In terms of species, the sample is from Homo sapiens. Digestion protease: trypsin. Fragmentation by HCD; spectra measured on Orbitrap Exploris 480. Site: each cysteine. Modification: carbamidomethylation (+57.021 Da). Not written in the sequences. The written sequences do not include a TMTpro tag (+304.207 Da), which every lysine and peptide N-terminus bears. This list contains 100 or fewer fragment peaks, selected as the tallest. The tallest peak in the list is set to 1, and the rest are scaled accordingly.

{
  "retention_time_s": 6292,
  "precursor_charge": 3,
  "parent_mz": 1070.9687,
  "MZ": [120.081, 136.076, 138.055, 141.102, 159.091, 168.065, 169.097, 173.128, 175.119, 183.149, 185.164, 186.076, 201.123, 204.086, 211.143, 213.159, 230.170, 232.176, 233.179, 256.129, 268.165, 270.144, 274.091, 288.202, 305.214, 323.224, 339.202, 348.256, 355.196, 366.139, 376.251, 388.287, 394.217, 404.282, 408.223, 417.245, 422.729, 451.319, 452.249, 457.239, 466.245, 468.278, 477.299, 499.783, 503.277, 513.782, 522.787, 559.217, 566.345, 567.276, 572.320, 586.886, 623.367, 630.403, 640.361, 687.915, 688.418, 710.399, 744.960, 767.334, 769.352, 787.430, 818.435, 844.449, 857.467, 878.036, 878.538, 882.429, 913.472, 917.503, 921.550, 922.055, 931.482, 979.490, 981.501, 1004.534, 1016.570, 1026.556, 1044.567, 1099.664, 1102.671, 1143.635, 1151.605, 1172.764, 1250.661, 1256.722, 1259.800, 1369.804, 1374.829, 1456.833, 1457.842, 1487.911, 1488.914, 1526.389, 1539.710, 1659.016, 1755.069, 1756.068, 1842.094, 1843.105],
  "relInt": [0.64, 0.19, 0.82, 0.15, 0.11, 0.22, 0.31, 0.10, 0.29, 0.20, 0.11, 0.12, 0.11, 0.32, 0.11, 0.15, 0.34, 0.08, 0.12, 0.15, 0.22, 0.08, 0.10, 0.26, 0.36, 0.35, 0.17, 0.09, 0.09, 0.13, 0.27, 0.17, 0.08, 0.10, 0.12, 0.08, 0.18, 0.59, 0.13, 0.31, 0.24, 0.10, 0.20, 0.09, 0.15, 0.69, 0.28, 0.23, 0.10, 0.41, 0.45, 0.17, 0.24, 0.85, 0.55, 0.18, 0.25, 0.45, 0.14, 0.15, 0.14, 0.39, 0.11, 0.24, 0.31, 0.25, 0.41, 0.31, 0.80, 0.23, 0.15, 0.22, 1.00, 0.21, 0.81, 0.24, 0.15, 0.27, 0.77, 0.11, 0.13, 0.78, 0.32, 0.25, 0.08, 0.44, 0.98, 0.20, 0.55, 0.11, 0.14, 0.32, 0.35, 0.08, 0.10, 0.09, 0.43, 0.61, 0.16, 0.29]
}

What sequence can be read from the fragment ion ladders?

The precursor has m/z 1070.9687 and charge 3+, which gives a neutral mass of 3209.884 Da.

y ladder as read from the C-terminus, with water plus a proton (19.018) as the base:
y1 175.119: +156.101 = R
y2 288.202: +113.083 = L/I
y3 417.245: +129.043 = E
y 1172.764: +755.519 = a stretch that the mass alone does not identify
y 1259.800: +87.036 = S
y 1374.829: +115.029 = D
y 1487.911: +113.082 = L/I
y 1755.069: +267.158 = a stretch that the mass alone does not identify
y 1842.094: +87.025 = S
MH+ exceeds the last y ion by 1368.80, corresponding to a stretch that the mass alone does not identify

b series, read from the N-terminus, beginning at a proton (1.007):
b1 376.251: +375.244 = A with the terminal +304.21
b2 477.299: +101.048 = T
b3 640.361: +163.062 = Y
b4 787.430: +147.069 = F
b5 844.449: +57.019 = G
b6 931.482: +87.033 = S
b7 1044.567: +113.085 = L/I
b8 1143.635: +99.068 = V
b9 1256.722: +113.087 = L/I
b10 1369.804: +113.082 = L/I
b11 1456.833: +87.029 = S

Combined: ATYFGSLVLLS<267.158>LDS<755.519>ELR. These steps give only the mass of each gap. Mass does not tell L from I, so L stands for either.

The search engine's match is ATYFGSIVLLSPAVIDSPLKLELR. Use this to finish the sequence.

267.158: PAV, 267.158 by calculation
755.519: PLK(tmtpro)L, 755.523 by calculation
The peptide's calculated mass is 3209.892 Da.

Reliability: very high, 99%
Peaks accounted for: 120.081 [Imm-F], 136.076 [Imm-Y], 141.102 [int(PA-28)], 169.097 [int(PA)], 173.128 [int(SI-28)], 175.119 [y1], 183.149 [int(PL-28)], 185.164 [int(IV-28)], 201.123 [int(SI)], 211.143 [int(PL)], 213.159 [int(IV)], 256.129 [int(SPA)], 268.165 [int(PAV)], 288.202 [y2], 305.214 [tag ion], 348.256 [a1], 355.196 [int(SPAV)], 376.251 [b1], 417.245 [y3], 477.299 [b2], 586.886 [y7^2], 630.403 [y8^2], 640.361 [b3], 687.915 [y9^2], 688.418 [y9^2 iso1], 787.430 [b4], 844.449 [b5], 878.036 [y13^2], 878.538 [y13^2 iso1], 913.472 [b6-18], 921.550 [y14^2], 922.055 [y14^2 iso1], 931.482 [b6], 1016.570 [a7], 1026.556 [b7-18], 1044.567 [b7], 1143.635 [b8], 1172.764 [y7], 1256.722 [b9], 1259.800 [y8], 1369.804 [b10], 1374.829 [y9], 1456.833 [b11], 1457.842 [b11 iso1], 1487.911 [y10], 1488.914 [y10 iso1], 1755.069 [y13], 1756.068 [y13 iso1], 1842.094 [y14], 1843.105 [y14 iso1]